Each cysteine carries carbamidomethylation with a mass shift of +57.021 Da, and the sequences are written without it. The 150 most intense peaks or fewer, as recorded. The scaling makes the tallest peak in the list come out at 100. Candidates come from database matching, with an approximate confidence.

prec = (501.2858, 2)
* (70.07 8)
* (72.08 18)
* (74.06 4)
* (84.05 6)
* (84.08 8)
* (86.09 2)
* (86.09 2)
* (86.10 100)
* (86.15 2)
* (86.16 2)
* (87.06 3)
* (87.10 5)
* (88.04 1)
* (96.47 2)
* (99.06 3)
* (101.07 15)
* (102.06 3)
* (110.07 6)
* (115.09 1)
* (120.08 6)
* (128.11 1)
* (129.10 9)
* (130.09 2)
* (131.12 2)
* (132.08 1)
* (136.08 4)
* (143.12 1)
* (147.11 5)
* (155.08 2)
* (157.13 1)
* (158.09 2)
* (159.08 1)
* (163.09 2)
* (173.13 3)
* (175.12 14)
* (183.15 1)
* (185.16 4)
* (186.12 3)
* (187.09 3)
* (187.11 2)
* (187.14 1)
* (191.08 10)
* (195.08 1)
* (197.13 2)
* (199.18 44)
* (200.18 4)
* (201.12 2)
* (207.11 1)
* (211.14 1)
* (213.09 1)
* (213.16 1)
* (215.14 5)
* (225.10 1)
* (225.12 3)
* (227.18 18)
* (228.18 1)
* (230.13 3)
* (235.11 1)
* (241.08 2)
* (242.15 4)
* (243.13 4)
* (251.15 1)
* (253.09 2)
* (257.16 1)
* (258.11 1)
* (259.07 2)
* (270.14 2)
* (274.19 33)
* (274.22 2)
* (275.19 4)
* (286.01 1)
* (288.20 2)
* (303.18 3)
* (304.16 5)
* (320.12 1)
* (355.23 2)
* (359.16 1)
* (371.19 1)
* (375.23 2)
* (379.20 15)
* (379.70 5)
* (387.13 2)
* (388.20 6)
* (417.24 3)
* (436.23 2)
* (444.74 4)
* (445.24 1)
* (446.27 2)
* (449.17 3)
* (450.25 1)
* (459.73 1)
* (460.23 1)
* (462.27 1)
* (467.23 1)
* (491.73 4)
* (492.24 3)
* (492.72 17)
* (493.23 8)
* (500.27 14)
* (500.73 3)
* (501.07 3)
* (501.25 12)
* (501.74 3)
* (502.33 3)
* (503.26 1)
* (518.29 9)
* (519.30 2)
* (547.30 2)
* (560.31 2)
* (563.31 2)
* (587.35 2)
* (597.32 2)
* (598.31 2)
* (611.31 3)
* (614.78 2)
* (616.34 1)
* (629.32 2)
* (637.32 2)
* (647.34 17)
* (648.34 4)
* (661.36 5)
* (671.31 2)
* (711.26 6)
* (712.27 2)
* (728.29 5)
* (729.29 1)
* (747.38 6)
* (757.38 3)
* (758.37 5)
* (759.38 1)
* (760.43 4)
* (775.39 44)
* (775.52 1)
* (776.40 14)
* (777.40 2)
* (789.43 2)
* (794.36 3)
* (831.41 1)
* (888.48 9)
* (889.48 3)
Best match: ILQETLER
Reliability: confident
Modifications: none
Explained intensity: 53%
Bond coverage: 7 of 7
Protein match: Acdh-13 (WBGene00094585, A0A2A6BXK5)
Position in protein: 87-94
Organism: Pristionchus pacificus
Peak assignments: 175.12 y1; 304.16 y2; 417.24 y3; 518.29 y4; 647.34 y5; 775.39 y6; 388.20 y6++; 888.48 y7; 444.74 y7++; 227.18 b2; 355.23 b3; 158.09 y1-NH3; 629.32 y5-H2O; 757.38 y6-H2O; 758.37 y6-NH3; 379.20 y6-H2O++; 436.23 y7-NH3++; 199.18 a2; 187.14 int(TL-CO); 197.13 int(TL-H2O); 215.14 int(TL); 225.12 int(LE-H2O); 242.15 int(LQ); 243.13 int(LE); 258.11 int(QE); 359.16 int(QET); 371.19 int(LQE); 74.06 imm T; 84.05 imm E-H2O; 86.10 imm L/I; 101.07 imm Q; 102.06 imm E; 200.18 a2 13C; 228.18 b2 13C; 379.70 y6-H2O++ 13C; 519.30 y4 13C; 648.34 y5 13C; 759.38 y6-NH3 13C; 776.40 y6 13C; 777.40 y6 13C2; 889.48 y7 13C

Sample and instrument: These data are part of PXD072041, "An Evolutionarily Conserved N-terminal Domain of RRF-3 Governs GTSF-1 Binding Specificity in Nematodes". Species in the dataset: Caenorhabditis briggsae and Pristionchus pacificus. The sample: material: whole animals (gravid adults); genotype: wild type; treatment: IgG control (rabbit IgG); time: adult; extract: immunoprecipitation. Proteolysis was carried out with trypsin. Recorded with HCD fragmentation (instrument: Q Exactive Plus).